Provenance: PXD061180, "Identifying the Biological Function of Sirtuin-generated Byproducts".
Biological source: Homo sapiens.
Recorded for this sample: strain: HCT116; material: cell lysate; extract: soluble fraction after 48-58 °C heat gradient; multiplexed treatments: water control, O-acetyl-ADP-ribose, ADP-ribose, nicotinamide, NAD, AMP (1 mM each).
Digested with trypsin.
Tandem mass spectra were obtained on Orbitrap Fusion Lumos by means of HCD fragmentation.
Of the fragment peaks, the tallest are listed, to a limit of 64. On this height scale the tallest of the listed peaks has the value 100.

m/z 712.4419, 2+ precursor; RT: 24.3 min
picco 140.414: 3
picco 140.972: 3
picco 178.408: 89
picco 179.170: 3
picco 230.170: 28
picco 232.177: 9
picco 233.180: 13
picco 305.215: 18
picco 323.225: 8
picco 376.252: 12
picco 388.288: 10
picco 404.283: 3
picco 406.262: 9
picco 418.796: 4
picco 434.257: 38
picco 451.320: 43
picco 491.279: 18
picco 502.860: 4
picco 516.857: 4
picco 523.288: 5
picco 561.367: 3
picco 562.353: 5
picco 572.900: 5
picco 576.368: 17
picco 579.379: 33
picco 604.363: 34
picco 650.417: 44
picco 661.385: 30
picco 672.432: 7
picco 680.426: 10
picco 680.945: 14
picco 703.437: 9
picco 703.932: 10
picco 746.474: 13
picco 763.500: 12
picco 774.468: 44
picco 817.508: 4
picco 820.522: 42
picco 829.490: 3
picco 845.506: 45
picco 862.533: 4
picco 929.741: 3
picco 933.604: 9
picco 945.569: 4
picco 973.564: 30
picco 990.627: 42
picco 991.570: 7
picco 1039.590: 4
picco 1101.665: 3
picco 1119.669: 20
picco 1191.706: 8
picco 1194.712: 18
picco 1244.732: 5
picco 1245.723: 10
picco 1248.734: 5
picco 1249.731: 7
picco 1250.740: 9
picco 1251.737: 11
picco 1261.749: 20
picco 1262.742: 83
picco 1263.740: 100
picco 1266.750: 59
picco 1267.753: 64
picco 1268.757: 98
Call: (+304.21)-EGLGLAQK(+304.21), confident
Modifications: a TMTpro tag on the N-terminus and a TMTpro tag on K8
Formula: C51[13C]14H112N12[15N]4O18
Theoretical neutral mass: 1422.8692 Da
Explained intensity: 42%
Bond coverage: 7 of 7
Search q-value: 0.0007
Source protein: CCR4-NOT transcription complex subunit 3 (CNOT3, O75175)
Position in protein: 106-113
Organism: Homo sapiens
Residues the ladder does not order: none
Interpreted peaks: intact tag 305.215, a1 406.262, b1 434.257, y1 451.320, b2 491.279, y2-H2O 561.367, y2-NH3 562.353, a3 576.368, y2 579.379, b3 604.363, y3 650.417, b4 661.385, p-H2O^2+ 703.437, p-NH3^2+ 703.932, y4-NH3 746.474, y4 763.500, b5 774.468, a6 817.508, y5 820.522, b6 845.506, y6 933.604, a7 945.569, b7 973.564, y7 990.627